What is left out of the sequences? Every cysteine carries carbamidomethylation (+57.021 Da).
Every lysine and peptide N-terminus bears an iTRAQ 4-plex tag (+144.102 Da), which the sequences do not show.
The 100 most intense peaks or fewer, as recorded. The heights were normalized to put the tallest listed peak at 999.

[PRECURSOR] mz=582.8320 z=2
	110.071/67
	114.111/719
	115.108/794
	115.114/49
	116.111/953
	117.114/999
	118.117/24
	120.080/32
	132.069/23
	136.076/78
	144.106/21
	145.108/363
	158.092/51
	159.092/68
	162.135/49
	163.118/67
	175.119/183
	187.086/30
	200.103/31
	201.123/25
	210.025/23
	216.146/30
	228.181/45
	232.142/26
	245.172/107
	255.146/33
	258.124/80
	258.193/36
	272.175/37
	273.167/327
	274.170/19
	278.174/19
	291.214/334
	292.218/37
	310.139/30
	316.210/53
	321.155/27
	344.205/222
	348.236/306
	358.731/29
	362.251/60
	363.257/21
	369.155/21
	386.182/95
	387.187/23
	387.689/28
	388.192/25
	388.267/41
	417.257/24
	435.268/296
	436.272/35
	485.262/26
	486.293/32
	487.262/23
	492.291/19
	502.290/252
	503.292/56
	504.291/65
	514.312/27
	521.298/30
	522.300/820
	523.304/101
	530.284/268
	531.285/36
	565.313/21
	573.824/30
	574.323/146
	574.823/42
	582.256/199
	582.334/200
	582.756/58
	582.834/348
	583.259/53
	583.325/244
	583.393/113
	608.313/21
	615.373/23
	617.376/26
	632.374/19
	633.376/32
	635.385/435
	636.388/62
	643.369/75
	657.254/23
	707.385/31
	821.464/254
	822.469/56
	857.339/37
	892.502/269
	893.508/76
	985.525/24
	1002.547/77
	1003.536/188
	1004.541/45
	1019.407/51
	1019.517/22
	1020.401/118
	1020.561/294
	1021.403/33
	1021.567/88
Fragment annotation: 117.11 tag reporter, 116.11 tag reporter, 522.30 y4, 115.11 tag reporter, 114.11 tag reporter, 635.39 y5, 145.11 tag ion, 582.83 prec++, 291.21 y1, 273.17 b1, 348.24 y2, 435.27 y3, 892.50 y7, 530.28 b3, 821.46 y6, 502.29 a3, 344.21 b2, 574.32 prec-NH3++, 245.17 a1, 523.30 y4 M+1, 258.12 AW internal, 893.51 y7 M+1, 643.37 b4, 159.09 immonium W, 504.29 y4-H2O, 636.39 y5 M+1, 503.29 a3 M+1, 822.47 y6 M+1, 316.21 a2, 115.11 tag reporter, 574.82 prec-NH3++ M+1, 292.22 y1 M+1, 531.29 b3 M+1, 436.27 y3 M+1, 573.82 prec-H2O++, 617.38 y5-H2O, 201.12 IS internal, 118.12 tag reporter M+1, 417.26 y3-H2O, 615.37 a4, 274.17 b1 M+1
First choice: QAWISSGK, probability 0.99
Molecular formula: C47[13C]6H85N13[15N]2O14; Mass error: -4.1 ppm; Intensity explained: 73%; Cleavages seen: 7 of 7; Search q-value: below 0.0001; Taxon: Mus musculus; Measured neutral mass: 1163.649 Da; Order taken from the database: none

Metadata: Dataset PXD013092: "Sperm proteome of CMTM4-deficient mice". Origin (species): Mus musculus. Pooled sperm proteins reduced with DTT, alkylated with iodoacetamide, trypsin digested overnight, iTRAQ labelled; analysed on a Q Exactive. Conditions of this sample: material: sperm; itraq mix: Cmtm4 knockout and wild type. Digest: trypsin. The instrument used was Q Exactive.